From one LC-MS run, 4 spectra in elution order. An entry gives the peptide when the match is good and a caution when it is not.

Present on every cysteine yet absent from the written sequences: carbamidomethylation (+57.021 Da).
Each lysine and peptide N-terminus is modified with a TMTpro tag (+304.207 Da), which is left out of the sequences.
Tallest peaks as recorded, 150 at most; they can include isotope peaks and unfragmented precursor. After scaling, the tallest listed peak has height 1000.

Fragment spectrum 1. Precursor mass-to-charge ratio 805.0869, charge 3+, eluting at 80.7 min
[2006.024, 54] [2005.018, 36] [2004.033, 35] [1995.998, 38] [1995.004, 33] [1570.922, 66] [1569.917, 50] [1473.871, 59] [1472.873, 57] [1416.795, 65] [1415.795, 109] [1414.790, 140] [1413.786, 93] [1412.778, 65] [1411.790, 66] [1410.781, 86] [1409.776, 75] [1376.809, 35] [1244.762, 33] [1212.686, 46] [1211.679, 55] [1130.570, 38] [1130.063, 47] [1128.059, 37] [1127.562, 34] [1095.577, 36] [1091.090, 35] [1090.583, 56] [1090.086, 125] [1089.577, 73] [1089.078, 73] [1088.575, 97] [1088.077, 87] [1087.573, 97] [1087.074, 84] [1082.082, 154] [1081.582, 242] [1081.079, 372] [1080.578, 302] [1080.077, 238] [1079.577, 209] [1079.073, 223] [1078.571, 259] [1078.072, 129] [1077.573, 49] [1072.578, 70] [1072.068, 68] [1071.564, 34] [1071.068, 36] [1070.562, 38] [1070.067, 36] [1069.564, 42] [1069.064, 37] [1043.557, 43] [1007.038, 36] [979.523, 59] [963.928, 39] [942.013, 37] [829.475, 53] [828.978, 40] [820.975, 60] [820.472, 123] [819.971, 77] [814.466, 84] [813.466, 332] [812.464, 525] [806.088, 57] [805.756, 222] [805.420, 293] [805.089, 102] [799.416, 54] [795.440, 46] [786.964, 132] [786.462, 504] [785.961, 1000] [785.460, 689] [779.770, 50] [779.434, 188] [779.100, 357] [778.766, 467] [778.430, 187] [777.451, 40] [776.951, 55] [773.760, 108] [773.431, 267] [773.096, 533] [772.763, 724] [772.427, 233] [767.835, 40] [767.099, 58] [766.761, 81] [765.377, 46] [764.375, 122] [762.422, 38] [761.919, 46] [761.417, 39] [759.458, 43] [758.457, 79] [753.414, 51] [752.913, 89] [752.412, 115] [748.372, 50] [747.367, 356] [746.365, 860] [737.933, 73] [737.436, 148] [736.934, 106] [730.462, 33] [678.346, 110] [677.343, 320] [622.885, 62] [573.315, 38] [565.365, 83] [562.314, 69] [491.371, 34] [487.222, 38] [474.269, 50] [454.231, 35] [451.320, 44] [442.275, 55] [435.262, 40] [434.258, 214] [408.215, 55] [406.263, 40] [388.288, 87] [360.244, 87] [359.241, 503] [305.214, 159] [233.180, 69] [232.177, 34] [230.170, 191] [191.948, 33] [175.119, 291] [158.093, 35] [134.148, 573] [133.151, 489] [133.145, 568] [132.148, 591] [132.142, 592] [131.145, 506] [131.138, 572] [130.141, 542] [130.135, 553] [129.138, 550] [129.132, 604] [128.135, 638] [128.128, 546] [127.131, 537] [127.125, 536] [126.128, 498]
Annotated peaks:
175.119: y1
359.241: y3
474.269: y4
812.464: y8
1244.762: y9
622.885: y9++
1472.873: y11
736.934: y11++
1569.917: y12
785.460: y12++
434.258: b1
562.314: b2
677.343: b3
158.093: y1-NH3
795.440: y8-NH3
776.951: y12-NH3++
819.971: y13-H3PO4++
746.365: b4-H3PO4
752.412: b8-H3PO4++
406.263: a1
772.427: parent-H3PO4+++
799.416: parent-NH3+++
805.089: parent+++
454.231: int. PGALD
758.457: int. PPMK
305.214: whole tag
126.128: reporter
127.125: reporter
127.131: reporter
128.128: reporter
128.135: reporter
129.132: reporter
129.138: reporter
130.135: reporter
130.141: reporter
131.138: reporter
131.145: reporter
132.142: reporter
132.148: reporter
133.145: reporter
133.151: reporter
134.148: reporter
360.244: y3 iso1
435.262: b1 iso1
678.346: b3 iso1
737.436: y11++ iso1
737.933: y11++ iso2
747.367: b4-H3PO4 iso1
748.372: b4-H3PO4 iso2
752.913: b8-H3PO4++ iso1
753.414: b8-H3PO4++ iso2
759.458: int. PPMK iso1
777.451: y12-NH3++ iso1
785.961: y12++ iso1
786.462: y12++ iso2
786.964: y12++ iso3
813.466: y8 iso1
814.466: y8 iso2
820.472: y13-H3PO4++ iso1
820.975: y13-H3PO4++ iso2
1473.871: y11 iso1
1570.922: y12 iso1
Leading candidate: EQDS[+79.9663]PPMKPGALDAIR, probability 99%
Modified residues: phosphorylation on S4
Formula: C89[13C]14H172N23[15N]4O34PS

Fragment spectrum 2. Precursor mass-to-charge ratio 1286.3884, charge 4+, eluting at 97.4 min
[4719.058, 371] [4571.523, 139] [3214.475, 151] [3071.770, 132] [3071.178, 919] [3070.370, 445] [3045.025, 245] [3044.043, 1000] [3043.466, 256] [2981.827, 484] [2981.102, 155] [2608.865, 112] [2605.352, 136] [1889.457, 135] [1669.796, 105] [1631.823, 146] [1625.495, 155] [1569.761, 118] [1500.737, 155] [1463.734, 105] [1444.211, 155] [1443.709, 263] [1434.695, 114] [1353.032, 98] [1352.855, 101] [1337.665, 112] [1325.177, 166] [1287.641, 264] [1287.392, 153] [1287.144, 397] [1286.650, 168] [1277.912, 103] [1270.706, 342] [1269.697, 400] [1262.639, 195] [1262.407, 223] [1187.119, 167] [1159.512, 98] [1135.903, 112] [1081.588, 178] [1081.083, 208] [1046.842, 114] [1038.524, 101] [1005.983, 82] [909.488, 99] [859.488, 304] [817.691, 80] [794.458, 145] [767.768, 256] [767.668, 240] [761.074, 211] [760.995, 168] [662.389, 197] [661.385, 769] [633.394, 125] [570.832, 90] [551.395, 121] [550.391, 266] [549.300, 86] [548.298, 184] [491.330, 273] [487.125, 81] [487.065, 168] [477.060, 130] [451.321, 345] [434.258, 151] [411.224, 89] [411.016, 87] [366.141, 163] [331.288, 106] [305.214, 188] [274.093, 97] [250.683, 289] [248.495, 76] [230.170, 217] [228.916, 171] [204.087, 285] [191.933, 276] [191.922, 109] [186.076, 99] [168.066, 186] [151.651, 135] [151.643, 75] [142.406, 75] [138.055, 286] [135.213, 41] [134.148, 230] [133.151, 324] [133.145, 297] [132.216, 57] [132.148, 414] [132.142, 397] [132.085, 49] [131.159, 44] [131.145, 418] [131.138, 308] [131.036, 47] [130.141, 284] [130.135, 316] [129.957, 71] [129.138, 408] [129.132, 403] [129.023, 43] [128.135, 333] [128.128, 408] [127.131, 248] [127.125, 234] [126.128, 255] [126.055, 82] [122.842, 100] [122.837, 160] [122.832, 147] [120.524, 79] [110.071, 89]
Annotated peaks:
451.321: y1
550.391: y2
794.458: y4
909.488: y5
1038.524: y6
434.258: b1
548.298: b2
661.385: b3
859.488: b5
1269.697: b9
633.394: a3
110.071: imm(H)
305.214: whole tag
126.128: reporter
127.125: reporter
127.131: reporter
128.128: reporter
128.135: reporter
129.132: reporter
129.138: reporter
130.135: reporter
130.141: reporter
131.138: reporter
131.145: reporter
132.142: reporter
132.148: reporter
133.145: reporter
133.151: reporter
134.148: reporter
549.300: b2 iso1
551.395: y2 iso1
662.389: b3 iso1
1270.706: b9 iso1
Leading candidate: ENIPTPALEPQTTVIHNPDGNKES[+79.9663]TESSNTTIEDEDVK, probability 15%; alternatively ENIPTPALEPQTTVIHNPDGNKESTES[+79.9663]SNTTIEDEDVK, probability 15%; alternatively ENIPTPALEPQTTVIHNPDGNKESTESS[+79.9663]NTTIEDEDVK, probability 15%; alternatively ENIPTPALEPQTT[+79.9663]VIHNPDGNKESTESSNTTIEDEDVK, probability 10%

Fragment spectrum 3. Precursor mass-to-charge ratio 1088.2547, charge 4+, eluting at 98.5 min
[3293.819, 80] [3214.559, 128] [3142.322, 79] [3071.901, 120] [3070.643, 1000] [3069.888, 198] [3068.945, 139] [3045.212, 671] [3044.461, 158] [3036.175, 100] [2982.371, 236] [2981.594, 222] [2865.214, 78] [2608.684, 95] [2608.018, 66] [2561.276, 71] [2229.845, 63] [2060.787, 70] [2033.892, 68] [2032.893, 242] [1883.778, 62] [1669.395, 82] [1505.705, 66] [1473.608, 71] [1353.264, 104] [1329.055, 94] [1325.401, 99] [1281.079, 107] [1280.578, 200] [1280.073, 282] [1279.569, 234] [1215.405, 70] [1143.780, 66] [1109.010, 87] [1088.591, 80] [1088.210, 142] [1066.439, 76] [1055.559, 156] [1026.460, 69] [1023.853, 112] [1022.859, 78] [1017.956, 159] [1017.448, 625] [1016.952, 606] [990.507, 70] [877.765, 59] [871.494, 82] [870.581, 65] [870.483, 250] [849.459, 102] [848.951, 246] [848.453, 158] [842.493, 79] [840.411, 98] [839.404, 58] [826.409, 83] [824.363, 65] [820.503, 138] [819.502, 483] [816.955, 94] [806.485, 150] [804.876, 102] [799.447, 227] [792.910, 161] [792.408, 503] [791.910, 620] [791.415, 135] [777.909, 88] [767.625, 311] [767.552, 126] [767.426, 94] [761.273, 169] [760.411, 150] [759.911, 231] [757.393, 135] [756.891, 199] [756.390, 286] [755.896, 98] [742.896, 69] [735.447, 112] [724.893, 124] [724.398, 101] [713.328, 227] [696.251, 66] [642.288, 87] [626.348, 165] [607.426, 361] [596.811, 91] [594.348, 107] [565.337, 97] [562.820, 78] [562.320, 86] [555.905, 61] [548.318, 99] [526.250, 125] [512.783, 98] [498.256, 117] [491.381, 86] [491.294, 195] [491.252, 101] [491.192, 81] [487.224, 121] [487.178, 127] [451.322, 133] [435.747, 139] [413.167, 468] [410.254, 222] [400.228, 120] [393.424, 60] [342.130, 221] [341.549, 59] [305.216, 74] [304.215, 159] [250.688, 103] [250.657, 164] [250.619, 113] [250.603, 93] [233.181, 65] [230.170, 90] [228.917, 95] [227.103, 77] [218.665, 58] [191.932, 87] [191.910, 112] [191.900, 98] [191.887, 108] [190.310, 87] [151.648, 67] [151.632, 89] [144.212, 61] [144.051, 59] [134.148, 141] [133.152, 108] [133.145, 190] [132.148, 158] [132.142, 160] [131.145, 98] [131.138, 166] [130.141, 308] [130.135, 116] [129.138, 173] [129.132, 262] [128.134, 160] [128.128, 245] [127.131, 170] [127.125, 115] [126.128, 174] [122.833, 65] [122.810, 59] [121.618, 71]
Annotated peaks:
607.426: y2
304.215: y2++
819.502: y4
410.254: y4++
596.811: y7++
804.876: y11++
565.337: b2
799.447: b4
400.228: b4++
870.483: b5
435.747: b5++
512.783: b7++
562.320: b8++
626.348: b9++
755.896: b11++
791.415: b12++
2032.893: y15-H3PO4
1016.952: y15-H3PO4++
1109.010: y17-H3PO4++
1279.569: y20-H3PO4++
735.447: b4-CH4SO
806.485: b5-CH4SO
842.493: a5
342.130: int. PED
413.167: int. PEDA
526.250: int. PEDAI
305.216: whole tag
126.128: reporter
127.125: reporter
127.131: reporter
128.128: reporter
128.134: reporter
129.132: reporter
129.138: reporter
130.135: reporter
130.141: reporter
131.138: reporter
131.145: reporter
132.142: reporter
132.148: reporter
133.145: reporter
133.152: reporter
134.148: reporter
562.820: b8++ iso1
820.503: y4 iso1
1017.448: y15-H3PO4++ iso1
1017.956: y15-H3PO4++ iso2
1280.073: y20-H3PO4++ iso1
1280.578: y20-H3PO4++ iso2
1281.079: y20-H3PO4++ iso3
2033.892: y15-H3PO4 iso1
Leading candidate: M[+15.9949]LPHAPGVQMQAIPEDAIPEES[+79.9663]GDEDEEDPDKR, probability 90%
Modified residues: oxidation on M1 and phosphorylation on S22
Formula: C168[13C]14H288N43[15N]4O69PS2

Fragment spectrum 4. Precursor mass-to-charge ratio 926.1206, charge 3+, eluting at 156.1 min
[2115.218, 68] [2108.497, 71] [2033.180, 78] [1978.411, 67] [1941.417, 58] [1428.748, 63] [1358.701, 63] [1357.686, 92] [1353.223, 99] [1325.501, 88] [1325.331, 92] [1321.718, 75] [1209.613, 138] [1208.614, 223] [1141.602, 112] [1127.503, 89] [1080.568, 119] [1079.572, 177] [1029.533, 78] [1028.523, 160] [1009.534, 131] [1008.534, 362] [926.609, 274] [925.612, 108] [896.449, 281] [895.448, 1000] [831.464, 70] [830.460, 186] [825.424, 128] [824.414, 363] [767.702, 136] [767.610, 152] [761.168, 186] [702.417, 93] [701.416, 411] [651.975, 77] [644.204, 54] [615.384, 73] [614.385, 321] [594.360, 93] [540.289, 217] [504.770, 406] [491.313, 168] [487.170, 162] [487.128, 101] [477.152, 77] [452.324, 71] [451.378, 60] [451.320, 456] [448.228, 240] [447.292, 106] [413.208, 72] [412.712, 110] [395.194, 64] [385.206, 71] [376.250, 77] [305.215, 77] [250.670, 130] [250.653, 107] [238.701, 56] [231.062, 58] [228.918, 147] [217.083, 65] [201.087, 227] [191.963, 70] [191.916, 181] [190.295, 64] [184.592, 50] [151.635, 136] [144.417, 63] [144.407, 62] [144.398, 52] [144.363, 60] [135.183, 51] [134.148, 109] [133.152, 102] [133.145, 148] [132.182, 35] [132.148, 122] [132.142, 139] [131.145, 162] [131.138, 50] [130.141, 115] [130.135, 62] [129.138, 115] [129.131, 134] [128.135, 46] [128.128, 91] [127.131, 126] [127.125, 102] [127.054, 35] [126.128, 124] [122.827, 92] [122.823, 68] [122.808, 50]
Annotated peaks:
451.320: y1
614.385: y2
701.416: y3
830.460: y4
376.250: b1
447.292: b2
594.360: b3
824.414: b5
895.448: b6
1008.534: b7
1079.572: b8
1208.614: b9
1028.523: y6-H3PO4
1141.602: y7-H3PO4
1357.686: y9-H3PO4
201.087: int. AE
217.083: int. DT
231.062: int. DD
385.206: int. AIAE
305.215: whole tag
126.128: reporter
127.125: reporter
127.131: reporter
128.128: reporter
128.135: reporter
129.131: reporter
129.138: reporter
130.135: reporter
130.141: reporter
131.138: reporter
131.145: reporter
132.142: reporter
132.148: reporter
133.145: reporter
133.152: reporter
134.148: reporter
452.324: y1 iso1
615.384: y2 iso1
702.417: y3 iso1
825.424: b5 iso1
831.464: y4 iso1
896.449: b6 iso1
1009.534: b7 iso1
1029.533: y6-H3PO4 iso1
1080.568: b8 iso1
1209.613: b9 iso1
Leading candidate: AAFDDAIAELDTLS[+79.9663]EESYK, probability 98%
Modified residues: phosphorylation on S14
Formula: C107[13C]14H189N22[15N]4O45P

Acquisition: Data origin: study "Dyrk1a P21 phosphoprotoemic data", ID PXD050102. Sample: Mus musculus. The sample: material: whole brain; time: postnatal day 21; extract: phosphopeptide immunoaffinity enrichment. The digesting enzyme was trypsin. Which instrument and fragmentation? Orbitrap Fusion and HCD.